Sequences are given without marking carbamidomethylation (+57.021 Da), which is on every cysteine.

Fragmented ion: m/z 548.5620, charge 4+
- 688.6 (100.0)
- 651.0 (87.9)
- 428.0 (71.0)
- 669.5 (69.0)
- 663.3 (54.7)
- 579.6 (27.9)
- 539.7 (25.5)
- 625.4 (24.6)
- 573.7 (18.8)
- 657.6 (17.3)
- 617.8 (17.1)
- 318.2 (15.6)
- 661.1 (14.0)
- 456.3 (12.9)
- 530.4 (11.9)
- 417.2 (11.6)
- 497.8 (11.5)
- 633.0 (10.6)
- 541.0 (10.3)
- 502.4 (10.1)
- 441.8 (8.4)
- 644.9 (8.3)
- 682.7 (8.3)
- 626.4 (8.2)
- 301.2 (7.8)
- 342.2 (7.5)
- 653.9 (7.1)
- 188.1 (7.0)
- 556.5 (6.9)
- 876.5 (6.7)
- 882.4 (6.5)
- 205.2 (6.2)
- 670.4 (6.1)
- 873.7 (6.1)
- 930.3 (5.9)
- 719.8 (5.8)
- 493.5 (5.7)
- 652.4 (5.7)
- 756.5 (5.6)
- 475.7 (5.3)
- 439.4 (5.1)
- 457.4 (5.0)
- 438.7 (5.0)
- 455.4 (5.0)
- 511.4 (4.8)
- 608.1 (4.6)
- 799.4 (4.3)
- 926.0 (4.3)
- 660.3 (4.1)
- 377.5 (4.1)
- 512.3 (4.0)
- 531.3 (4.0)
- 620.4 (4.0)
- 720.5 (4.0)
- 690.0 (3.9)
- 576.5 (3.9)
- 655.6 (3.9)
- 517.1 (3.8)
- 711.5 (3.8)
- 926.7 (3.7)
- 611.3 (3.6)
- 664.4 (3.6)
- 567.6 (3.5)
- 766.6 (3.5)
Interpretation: KIVDQNTKLAPETKAVIHW
Confidence: 99%
Other candidates: n/a
PTMs: none
Molecular formula: C100H163N27O28
Precursor error: +1.3 ppm
Matched intensity: 60%
Bond coverage: 11 of 18
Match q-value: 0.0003
Source protein: Carboxypeptidase E (CPE, P16870)
Position in protein: 217-235
Species: Homo sapiens
Precursor neutral mass: 2190.219 Da
Explained peaks: y1 205.2; y2 342.2; y7(2+) 428.0; y3 455.4; b4 456.3; b4 iso1 457.4; y10(2+) 576.5; y15(3+) 579.6; y16(3+) or b17(3+) 617.8; y5 625.4; y5 iso1 626.4; y11(2+) 633.0; y17(3+) 651.0; b18(3+) 663.3; b12(2+) 669.5; y18(3+) 688.6; b7 799.4

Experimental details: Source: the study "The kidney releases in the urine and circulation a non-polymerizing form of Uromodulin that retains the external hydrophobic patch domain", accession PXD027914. Organism(s): Homo sapiens. Sample conditions: method: Orbitrap Fusion Lumos, chymotrypsin digest, CID. The digest was prepared with chymotrypsin. Fragmented by CID. Fragments were measured at unit resolution, so match them within 0.5 m/z.